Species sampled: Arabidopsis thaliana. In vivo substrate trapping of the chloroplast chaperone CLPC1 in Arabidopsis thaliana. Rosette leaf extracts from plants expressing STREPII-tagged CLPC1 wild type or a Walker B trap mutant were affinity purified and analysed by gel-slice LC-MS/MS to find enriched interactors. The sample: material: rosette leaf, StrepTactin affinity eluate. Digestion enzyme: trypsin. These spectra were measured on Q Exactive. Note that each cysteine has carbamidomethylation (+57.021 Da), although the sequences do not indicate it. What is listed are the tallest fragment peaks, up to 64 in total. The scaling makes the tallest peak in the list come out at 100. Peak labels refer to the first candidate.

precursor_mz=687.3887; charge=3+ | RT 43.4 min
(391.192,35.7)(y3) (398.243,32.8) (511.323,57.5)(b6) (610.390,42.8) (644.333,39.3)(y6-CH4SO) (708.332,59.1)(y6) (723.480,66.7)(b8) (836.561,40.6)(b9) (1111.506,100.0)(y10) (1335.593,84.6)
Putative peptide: ILGGIGIVILSTSQGIM(ox)TDR
Confidence in the match: probable
Other candidates: n/a
Modified residues: oxidation on M17
Theoretical neutral mass: 2059.1347 Da
Precursor error: +4.6 ppm
Explained intensity: 71%
Bond coverage: 6 of 19
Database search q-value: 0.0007
Protein match: Small ribosomal subunit protein uS8c (rps8, P56801)
Organism: Arabidopsis thaliana
Measured neutral mass: 2059.144 Da